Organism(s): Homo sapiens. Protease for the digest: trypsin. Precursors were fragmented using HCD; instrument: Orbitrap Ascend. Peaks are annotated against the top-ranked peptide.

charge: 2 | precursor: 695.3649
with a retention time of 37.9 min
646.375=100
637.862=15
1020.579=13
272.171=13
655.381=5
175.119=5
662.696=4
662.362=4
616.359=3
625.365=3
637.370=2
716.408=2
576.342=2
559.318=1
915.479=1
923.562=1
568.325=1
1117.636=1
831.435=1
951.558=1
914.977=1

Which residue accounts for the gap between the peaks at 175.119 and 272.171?
They sit 97.052 apart, and that matches proline (P) (residue mass 97.053).

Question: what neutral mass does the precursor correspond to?
Subtract 1.00728 from the m/z and multiply the result by 2: 1388.715 Da.

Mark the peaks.
y1 +R = 175.119, y2 +P = 272.171, b2 +[TMTpro]-RD = 576.342, b5 +VYL = 951.558, y6-H3PO4 = 716.408, y7-H3PO4 = 831.435, b2-NH3 = 559.318, b6-H3PO4 = 1020.579, b7-H3PO4 = 1117.636, a5 = 923.562, parent-H3PO4++ = 646.375

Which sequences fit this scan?
[TMTpro]-RDVYLS[Phospho]PR [99%]

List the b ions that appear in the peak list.
b2 and b5.